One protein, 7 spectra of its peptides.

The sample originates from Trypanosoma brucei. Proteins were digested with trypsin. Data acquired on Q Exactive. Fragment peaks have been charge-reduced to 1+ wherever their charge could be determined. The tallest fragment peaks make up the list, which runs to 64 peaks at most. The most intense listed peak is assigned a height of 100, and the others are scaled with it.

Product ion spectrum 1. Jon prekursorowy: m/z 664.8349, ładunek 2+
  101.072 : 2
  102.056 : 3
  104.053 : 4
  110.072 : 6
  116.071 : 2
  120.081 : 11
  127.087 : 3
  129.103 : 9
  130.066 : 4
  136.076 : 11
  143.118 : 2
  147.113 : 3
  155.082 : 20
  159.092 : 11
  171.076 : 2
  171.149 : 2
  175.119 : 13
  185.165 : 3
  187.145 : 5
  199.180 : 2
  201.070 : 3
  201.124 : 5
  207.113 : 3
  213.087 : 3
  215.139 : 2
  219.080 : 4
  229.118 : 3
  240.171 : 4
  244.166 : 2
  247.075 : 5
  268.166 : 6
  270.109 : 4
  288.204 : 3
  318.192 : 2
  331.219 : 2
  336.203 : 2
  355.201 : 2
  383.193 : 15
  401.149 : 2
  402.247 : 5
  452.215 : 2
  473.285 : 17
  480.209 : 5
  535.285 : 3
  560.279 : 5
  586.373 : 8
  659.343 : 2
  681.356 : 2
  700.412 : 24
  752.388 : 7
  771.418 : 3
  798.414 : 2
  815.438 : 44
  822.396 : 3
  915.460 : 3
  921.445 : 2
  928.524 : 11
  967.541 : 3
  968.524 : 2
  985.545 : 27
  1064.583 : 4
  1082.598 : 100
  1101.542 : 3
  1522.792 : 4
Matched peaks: 175.119 y1 +R, 288.204 y2 +I, 402.247 y3 +N, 473.285 y4 +A, 586.373 y5 +L, 700.412 y6 +N, 815.438 y7 +D, 928.524 y8 +I, 985.545 y9 +G, 1082.598 y10 +P, 247.075 b2 +MD, 401.149 b4 +PG, 798.414 y7-17, 967.541 y9-18, 968.524 y9-17, 1064.583 y10-18, 219.080 a2, 127.087 internal PG-28, 155.082 internal PG, 201.124 internal ID-28, 213.087 internal DP, 229.118 internal ID, 268.166 internal PGI, 270.109 internal DPG, 383.193 internal DPGI, 104.053 immonium M
ID: MDPGIDNLANIR
Assignment confidence: 99%

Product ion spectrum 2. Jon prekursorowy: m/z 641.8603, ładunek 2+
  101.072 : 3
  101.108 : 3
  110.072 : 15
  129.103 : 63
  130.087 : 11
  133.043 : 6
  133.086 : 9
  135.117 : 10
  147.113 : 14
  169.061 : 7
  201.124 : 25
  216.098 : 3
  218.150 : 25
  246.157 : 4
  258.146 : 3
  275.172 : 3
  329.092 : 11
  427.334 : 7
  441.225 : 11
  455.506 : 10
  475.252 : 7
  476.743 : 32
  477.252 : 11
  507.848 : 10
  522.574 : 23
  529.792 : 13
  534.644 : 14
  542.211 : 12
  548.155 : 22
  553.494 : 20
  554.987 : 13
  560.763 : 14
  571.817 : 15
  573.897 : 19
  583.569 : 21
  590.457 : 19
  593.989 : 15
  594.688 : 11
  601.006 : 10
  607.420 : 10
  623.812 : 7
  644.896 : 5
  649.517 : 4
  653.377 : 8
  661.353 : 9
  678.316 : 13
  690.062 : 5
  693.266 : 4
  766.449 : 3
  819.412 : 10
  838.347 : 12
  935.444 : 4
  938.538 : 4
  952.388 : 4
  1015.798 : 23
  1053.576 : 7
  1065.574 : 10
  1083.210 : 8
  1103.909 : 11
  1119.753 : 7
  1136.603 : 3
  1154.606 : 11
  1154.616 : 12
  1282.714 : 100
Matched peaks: 147.113 y1 +K, 218.150 y2 +A, 653.377 y6, 766.449 y7 +L, 938.538 y9 +TA, 1053.576 y10 +D, 1154.616 y11 +T, 441.225 b8^2, 476.743 b9^2 +A, 1065.574 b10 +I, 1136.603 b11 +A, 129.103 y1-18, 130.087 y1-17, 201.124 y2-17, 935.444 b9-17, 101.108 a1, 1282.714 p, 110.072 immonium H
ID: KTDTALHNAIAK
Assignment confidence: 99%

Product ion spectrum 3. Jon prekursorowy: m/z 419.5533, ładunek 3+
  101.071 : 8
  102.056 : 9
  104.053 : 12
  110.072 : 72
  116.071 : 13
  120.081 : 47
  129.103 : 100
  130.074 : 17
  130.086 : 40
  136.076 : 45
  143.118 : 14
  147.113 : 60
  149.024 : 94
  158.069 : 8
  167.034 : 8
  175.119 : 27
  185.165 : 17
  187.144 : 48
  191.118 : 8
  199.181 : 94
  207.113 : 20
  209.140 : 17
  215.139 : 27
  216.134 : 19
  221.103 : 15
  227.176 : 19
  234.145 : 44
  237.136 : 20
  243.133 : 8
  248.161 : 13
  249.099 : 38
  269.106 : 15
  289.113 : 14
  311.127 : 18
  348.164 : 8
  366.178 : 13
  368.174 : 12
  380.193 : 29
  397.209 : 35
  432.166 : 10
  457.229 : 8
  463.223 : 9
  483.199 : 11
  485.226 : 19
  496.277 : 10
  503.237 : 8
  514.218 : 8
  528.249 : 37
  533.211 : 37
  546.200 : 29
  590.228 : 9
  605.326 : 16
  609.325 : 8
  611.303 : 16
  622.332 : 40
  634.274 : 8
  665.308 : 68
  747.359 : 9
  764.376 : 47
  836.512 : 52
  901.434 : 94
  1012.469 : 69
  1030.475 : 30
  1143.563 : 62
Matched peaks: 147.113 y1 +K, 234.145 y2 +S, 397.209 y3 +Y, 528.249 y4 +M, 665.308 y5 +H, 764.376 y6 +V, 901.434 y7 +H, 1030.475 y8 +E, 1143.563 y9 +L, 227.176 b2 +LL, 129.103 y1-18, 130.086 y1-17, 216.134 y2-18, 1012.469 y8-18, 199.181 a2, 209.140 internal HV-28, 215.139 internal LE-28, 237.136 internal HV, 243.133 internal LE, 269.106 internal HM, 348.164 internal EHV-18, 366.178 internal EHV, 368.174 internal VHM, 380.193 internal LEH, 503.237 internal EHVH, 102.056 immonium E, 104.053 immonium M, 110.072 immonium H, 136.076 immonium Y
ID: LLEHVHMYSK
Assignment confidence: 99%

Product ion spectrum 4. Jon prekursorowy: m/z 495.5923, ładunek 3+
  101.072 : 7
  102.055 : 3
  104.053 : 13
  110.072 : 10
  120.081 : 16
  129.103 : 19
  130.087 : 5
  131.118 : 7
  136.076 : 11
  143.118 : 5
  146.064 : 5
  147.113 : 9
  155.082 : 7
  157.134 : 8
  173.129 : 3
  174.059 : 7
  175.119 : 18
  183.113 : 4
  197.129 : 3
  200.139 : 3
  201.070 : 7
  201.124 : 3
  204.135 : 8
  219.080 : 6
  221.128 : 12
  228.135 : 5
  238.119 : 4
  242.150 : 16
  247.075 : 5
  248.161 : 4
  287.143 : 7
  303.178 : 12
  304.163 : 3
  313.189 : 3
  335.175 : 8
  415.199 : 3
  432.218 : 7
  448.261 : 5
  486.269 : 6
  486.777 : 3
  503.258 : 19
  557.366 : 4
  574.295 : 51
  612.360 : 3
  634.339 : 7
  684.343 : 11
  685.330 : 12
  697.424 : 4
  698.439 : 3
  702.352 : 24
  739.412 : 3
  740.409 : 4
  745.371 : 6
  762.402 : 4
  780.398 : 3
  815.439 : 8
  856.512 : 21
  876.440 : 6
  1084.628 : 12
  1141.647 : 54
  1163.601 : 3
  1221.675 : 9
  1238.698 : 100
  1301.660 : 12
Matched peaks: 175.119 y1 +R, 856.512 y7, 486.269 y8^2 +D, 1084.628 y9 +I, 1141.647 y10 +G, 1238.698 y11 +P, 247.075 b2 +MD, 612.360 y5-17, 1221.675 y11-17, 219.080 a2, 104.053 immonium M
ID: MDPGIDNLANIRR
Assignment confidence: 99%

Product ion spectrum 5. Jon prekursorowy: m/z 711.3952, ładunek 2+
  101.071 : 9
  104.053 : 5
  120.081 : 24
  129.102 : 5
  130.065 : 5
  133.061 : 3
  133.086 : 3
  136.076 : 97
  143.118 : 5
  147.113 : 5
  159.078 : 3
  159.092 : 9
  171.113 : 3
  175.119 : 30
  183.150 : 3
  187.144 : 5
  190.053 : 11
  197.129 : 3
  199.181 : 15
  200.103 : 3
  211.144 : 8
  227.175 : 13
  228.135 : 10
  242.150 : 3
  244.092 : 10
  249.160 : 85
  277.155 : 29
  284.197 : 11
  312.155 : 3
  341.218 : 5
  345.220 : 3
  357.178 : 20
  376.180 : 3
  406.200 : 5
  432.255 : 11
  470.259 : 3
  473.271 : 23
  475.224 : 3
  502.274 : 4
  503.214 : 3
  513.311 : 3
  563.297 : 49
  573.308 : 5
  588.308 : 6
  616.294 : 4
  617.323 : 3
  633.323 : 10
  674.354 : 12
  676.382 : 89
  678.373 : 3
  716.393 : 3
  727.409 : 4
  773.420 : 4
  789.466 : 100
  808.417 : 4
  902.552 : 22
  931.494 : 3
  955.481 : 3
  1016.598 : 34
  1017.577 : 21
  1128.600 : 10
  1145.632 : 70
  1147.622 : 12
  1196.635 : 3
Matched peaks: 175.119 y1 +R, 345.220 y3 +AV, 432.255 y4 +S, 563.297 y5 +M, 676.382 y6 +I, 789.466 y7 +L, 902.552 y8 +L, 1016.598 y9 +N, 1145.632 y10 +E, 277.155 b2 +YL, 406.200 b3 +E, 633.323 b5 +NL, 1128.600 y10-17, 503.214 b4-17, 616.294 b5-17, 249.160 a2, 143.118 internal AV-28, 159.078 internal SA, 171.113 internal AV, 199.181 internal LL-28, 227.175 internal LL, 228.135 internal NL, 244.092 internal EN, 341.218 internal NLL, 357.178 internal LEN, 470.259 internal LENL, 104.053 immonium M, 136.076 immonium Y
ID: YLENLLIMSAVR
Assignment confidence: 99%

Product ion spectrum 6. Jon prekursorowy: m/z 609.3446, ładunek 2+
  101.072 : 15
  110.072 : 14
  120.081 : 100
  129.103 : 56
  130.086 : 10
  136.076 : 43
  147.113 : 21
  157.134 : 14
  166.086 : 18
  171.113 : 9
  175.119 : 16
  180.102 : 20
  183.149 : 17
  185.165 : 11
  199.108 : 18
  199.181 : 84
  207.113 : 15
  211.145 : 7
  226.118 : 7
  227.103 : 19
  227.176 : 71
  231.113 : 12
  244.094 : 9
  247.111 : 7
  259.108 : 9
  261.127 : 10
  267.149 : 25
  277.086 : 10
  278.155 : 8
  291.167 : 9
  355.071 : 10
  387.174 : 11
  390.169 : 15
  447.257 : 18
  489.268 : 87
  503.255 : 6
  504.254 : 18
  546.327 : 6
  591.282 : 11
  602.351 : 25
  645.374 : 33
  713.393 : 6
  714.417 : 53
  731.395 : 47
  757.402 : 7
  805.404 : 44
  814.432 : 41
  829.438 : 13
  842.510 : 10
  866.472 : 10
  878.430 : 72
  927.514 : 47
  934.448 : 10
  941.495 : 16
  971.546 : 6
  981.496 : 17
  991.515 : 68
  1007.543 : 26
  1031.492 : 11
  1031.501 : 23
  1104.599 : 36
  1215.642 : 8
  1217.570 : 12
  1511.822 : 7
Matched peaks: 147.113 y1 +K, 291.167 y3 +GS, 489.268 y5 +PT, 602.351 y6 +L, 731.395 y7 +E, 878.430 y8 +M[+15.9949], 991.515 y9 +I, 1104.599 y10 +L, 227.176 b2 +IL, 129.103 y1-18, 130.086 y1-17, 814.432 y8-64, 927.514 y9-64, 199.181 a2, 390.169 internal IM[+15.9949]E, 503.255 internal LIM[+15.9949]E
ID: ILIM[+15.9949]ELPTGSK
Assignment confidence: 99%

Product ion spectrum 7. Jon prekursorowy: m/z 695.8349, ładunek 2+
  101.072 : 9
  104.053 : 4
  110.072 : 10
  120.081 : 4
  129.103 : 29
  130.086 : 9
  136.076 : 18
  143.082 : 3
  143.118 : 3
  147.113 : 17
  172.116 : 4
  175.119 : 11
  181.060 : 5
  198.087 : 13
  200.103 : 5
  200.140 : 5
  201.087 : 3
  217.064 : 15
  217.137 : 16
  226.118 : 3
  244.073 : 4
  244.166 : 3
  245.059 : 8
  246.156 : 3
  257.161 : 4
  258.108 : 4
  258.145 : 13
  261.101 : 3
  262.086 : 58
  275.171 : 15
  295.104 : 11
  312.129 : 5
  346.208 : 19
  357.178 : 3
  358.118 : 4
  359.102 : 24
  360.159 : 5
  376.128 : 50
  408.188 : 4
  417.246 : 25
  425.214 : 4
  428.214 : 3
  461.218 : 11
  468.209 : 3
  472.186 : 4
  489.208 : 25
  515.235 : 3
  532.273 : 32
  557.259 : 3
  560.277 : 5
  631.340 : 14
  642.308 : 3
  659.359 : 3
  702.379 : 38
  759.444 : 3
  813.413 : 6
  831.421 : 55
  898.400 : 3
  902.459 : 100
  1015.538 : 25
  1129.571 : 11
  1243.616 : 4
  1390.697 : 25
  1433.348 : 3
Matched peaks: 147.113 y1 +K, 275.171 y2 +Q, 346.208 y3 +A, 417.246 y4 +A, 532.273 y5 +D, 631.340 y6 +V, 702.379 y7 +A, 831.421 y8 +E, 902.459 y9 +A, 1015.538 y10 +L, 1243.616 y12 +NN, 262.086 b2 +M[+15.9949]N, 376.128 b3 +N, 489.208 b4 +L, 129.103 y1-18, 130.086 y1-17, 257.161 y2-18, 258.145 y2-17, 813.413 y8-18, 198.087 b2-64, 244.073 b2-18, 245.059 b2-17, 312.129 b3-64, 358.118 b3-18, 359.102 b3-17, 425.214 b4-64, 472.186 b4-17, 461.218 a4, 143.082 internal AA, 200.103 internal AQ, 201.087 internal AE, 258.108 internal DAA, 357.178 internal AVDA, 428.214 internal NLAE, 101.072 immonium Q, 104.053 immonium M
ID: M[+15.9949]NNLAEAVDAAQK
Assignment confidence: 99%

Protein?
Clathrin heavy chain (Tb10.70.0830, Q38B01).